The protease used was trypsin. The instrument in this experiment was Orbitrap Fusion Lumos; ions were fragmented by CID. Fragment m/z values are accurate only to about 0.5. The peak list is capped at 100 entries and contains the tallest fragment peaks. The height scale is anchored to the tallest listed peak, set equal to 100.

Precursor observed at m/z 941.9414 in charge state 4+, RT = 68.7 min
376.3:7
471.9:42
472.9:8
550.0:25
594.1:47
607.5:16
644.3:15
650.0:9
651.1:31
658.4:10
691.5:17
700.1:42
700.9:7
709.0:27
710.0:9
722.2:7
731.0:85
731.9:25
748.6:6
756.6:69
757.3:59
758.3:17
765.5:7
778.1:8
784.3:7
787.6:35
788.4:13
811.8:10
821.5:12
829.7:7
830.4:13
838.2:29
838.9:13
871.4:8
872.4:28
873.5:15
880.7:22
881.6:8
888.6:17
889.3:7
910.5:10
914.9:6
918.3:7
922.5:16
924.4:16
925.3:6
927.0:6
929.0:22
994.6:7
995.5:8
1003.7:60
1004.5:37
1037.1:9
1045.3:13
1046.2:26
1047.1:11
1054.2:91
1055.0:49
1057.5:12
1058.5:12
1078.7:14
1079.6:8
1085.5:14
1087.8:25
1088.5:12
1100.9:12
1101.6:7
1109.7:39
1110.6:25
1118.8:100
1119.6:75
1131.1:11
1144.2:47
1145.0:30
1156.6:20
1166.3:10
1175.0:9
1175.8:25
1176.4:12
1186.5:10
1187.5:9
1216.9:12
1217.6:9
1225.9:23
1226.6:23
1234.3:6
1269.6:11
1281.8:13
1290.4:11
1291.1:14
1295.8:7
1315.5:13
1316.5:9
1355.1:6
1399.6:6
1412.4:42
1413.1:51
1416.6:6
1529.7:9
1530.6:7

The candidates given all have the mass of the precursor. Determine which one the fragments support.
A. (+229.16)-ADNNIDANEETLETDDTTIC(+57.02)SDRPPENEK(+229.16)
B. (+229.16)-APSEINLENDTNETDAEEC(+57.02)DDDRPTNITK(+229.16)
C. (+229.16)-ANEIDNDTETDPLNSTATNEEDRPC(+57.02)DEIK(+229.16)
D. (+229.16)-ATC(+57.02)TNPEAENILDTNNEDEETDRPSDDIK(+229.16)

A.

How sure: high
What each peak is: 376.3 = y_1 | 471.9 = y_6 2+ | 550.0 = y_7 2+ | 607.5 = y_8 2+ | 644.3 = b_4 | 651.1 = y_9 2+ | 731.0 = y_10 2+ | 748.6 = y_4 | 787.6 = y_11 2+ | 838.2 = y_12 2+ | 871.4 = b_14-H2O 2+ | 872.4 = b_6 | 873.5 = b_6 isotope | 880.7 = b_14 2+ | 888.6 = y_13 2+ | 924.4 = y_6-H2O | 925.3 = y_6-H2O isotope | 929.0 = b_15-H2O 2+ | 994.6 = y_15-H2O 2+ | 995.5 = b_16 2+ | 1003.7 = y_15 2+ or y_24 3+ | 1037.1 = b_17-H2O 2+ | 1046.2 = b_17 2+ | 1054.2 = y_16 2+ | 1057.5 = b_8 | 1118.8 = y_17 2+ | 1144.2 = b_19-H2O 2+ | 1175.0 = y_18 2+ | 1186.5 = b_9 | 1187.5 = b_9 isotope | 1225.9 = y_19 2+ | 1290.4 = y_20 2+ | 1315.5 = b_10 | 1316.5 = b_10 isotope | 1399.6 = b_11-NH3 | 1412.4 = b_23 2+ | 1416.6 = b_11 | 1529.7 = b_12 | 1530.6 = b_12 isotope